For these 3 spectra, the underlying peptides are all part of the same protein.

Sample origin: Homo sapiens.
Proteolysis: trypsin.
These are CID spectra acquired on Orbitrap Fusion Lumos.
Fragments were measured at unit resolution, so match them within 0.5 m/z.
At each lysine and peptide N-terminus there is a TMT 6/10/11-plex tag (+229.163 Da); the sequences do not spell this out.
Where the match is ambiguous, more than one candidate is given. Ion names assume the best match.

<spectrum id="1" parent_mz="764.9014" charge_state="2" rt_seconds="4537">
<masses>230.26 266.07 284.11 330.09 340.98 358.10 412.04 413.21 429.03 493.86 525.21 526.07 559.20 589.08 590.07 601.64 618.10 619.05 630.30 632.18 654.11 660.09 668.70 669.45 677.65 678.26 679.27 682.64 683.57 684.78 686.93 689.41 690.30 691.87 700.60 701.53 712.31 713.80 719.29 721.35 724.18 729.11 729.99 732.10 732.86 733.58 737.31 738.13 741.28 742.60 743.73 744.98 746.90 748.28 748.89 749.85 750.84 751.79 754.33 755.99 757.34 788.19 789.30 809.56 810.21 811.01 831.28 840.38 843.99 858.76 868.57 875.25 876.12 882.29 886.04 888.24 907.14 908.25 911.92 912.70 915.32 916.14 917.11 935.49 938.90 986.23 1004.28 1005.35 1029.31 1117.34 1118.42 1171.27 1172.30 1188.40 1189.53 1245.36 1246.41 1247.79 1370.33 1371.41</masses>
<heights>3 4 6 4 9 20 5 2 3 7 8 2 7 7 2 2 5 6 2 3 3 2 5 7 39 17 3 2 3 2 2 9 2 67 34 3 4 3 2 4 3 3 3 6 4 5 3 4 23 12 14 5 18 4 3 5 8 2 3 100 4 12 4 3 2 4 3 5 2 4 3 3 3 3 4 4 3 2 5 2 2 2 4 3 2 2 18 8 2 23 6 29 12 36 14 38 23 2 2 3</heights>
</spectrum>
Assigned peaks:
| m/z | ion |
|---|---|
| 284.11 | y2 |
| 330.09 | a1 |
| 340.98 | y3 |
| 358.10 | b1 |
| 412.04 | y4 |
| 525.21 | y5 |
| 526.07 | y5 isotope |
| 618.10 | b3 |
| 654.11 | y6 |
| 689.41 | b4 |
| 690.30 | b4 isotope |
| 691.87 | b11++ |
| 724.18 | y7-NH3 |
| 741.28 | y7 |
| 755.99 | parent-H2O++ |
| 788.19 | b5 |
| 789.30 | b5 isotope |
| 875.25 | b6 |
| 986.23 | b7-H2O |
| 1004.28 | b7 |
| 1005.35 | b7 isotope |
| 1117.34 | b8 |
| 1118.42 | b8 isotope |
| 1171.27 | y11 |
| 1172.30 | y11 isotope |
| 1188.40 | b9 |
| 1189.53 | b9 isotope |
| 1245.36 | b10 |
| 1246.41 | b10 isotope |
Suggested sequence: QPYAVSELAGHQ
Estimated probability: 0.99
Could also be: none found

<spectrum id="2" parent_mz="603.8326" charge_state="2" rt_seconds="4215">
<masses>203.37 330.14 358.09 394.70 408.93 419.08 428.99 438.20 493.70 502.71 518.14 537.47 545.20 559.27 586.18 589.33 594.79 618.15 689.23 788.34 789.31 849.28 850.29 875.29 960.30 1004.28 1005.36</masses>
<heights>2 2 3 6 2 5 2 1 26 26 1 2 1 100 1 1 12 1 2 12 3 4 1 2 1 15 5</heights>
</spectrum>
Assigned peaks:
| m/z | ion |
|---|---|
| 330.14 | a1 |
| 358.09 | b1 |
| 419.08 | y4 |
| 594.79 | parent-H2O++ |
| 689.23 | b4 |
| 788.34 | b5 |
| 789.31 | b5 isotope |
| 849.28 | y8 |
| 850.29 | y8 isotope |
| 1004.28 | b7 |
| 1005.36 | b7 isotope |
Suggested sequence: QPYAVSELA
Estimated probability: 0.99
Could also be: none found

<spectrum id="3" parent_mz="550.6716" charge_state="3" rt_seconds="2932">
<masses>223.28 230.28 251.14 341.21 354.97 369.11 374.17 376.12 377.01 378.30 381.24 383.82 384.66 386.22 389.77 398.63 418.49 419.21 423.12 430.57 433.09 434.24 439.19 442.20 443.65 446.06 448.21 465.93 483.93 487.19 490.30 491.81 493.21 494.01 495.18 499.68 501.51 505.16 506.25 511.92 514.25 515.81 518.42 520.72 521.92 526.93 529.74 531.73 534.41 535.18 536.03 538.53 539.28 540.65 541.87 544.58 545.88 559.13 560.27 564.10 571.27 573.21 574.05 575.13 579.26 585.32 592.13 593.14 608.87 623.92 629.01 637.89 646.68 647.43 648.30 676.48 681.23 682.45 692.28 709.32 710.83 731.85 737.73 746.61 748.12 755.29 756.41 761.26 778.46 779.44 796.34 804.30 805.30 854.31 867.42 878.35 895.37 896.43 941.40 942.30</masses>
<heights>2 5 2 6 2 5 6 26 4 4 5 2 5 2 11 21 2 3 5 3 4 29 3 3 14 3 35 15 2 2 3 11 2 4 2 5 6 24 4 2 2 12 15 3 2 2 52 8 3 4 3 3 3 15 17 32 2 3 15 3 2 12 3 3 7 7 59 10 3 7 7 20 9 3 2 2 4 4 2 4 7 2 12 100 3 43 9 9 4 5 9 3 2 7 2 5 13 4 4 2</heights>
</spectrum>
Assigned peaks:
| m/z | ion |
|---|---|
| 376.12 | y1 |
| 377.01 | y1 isotope |
| 386.22 | b1 |
| 389.77 | b5-H2O++ |
| 398.63 | b5++ |
| 448.21 | b6++ |
| 487.19 | y2-H2O |
| 505.16 | y2 |
| 506.25 | y2 isotope |
| 529.74 | b7++ |
| 544.58 | parent-H2O+++ |
| 573.21 | b8++ |
| 579.26 | b3-NH3 |
| 592.13 | y3 |
| 593.14 | y3 isotope |
| 637.89 | b9++ |
| 709.32 | b4 |
| 755.29 | y4 |
| 756.41 | y4 isotope |
| 796.34 | b5 |
| 854.31 | y5 |
| 895.37 | b6 |
| 896.43 | b6 isotope |
| 941.40 | y6 |
| 942.30 | y6 isotope |
Suggested sequence: RPLISVYSEK
Estimated probability: 0.99
Could also be: none found

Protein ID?
Large ribosomal subunit protein uL4 (RPL4, P36578).

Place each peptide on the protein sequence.
RPLISVYSEK (5-14), QPYAVSELA (50-58), QPYAVSELAGHQ (50-61).

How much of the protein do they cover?
5% coverage, from 22 of 427 residues.